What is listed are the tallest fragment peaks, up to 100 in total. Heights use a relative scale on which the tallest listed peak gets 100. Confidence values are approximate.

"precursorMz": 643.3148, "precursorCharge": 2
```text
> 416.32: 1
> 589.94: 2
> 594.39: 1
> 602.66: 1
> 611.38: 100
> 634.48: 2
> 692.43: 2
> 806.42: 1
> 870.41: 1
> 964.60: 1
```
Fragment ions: 416.32 [b(1)]; 634.48 [p-H2O^2]; 692.43 [b(3)]; 806.42 [b(4)]; 964.60 [b(6)]
Possible peptides:
  (tmt)-WFENSAM(ox)R 90%
Elemental formula: C54[13C]4H85N14[15N]O16S; Theoretical neutral mass: 1284.6124 Da; Precursor mass error: +2.1 ppm; Matched intensity: 7%; Bonds covered: 4 of 7; From protein: Intron Large complex component GCFC2 (GCFC2, P16383); Protein positions: 710-717; Organism: Homo sapiens; Measured neutral mass: 1284.615 Da

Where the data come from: The material is from Homo sapiens. Sample conditions: run type: fraction series; strain: Jurkat; material: cells; health: T-cell acute lymphoblastic leukemia cell line; time: 4 hours; tmt channels: vehicle (DMSO) x3, ALV1 1 µM, ALV2 1 µM; fraction: 9. The protease used was trypsin. The fragmentation method was CID, and the measurements were made on Orbitrap Fusion Lumos. MS2 resolution: low (0.5 m/z tolerance).